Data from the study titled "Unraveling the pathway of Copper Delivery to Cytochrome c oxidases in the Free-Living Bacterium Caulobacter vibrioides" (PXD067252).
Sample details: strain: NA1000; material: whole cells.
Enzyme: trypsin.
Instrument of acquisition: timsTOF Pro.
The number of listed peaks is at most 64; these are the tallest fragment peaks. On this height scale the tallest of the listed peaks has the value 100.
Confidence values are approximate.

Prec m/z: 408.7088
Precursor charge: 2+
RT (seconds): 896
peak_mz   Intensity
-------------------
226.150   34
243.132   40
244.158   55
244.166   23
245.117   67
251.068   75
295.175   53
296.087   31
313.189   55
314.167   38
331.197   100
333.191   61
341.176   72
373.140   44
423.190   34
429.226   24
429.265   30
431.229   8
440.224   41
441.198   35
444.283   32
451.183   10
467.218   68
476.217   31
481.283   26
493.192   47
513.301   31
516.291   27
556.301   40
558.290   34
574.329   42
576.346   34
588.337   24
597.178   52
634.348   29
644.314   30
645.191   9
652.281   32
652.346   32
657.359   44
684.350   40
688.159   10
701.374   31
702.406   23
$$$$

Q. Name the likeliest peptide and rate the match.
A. DQELSPK
Match confidence: 0.90
Next best: n/a

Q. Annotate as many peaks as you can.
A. y3 at 331.197, y3-18 at 313.189, b3 at 373.140, y5-17 at 556.301, y6-17 at 684.350, y3-17 at 314.167, b6-18 at 652.281, y4 at 444.283, y6 at 701.374, y2 at 244.166

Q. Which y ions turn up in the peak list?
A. y2, y3, y4 and y6.

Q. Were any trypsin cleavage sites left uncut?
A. There are none.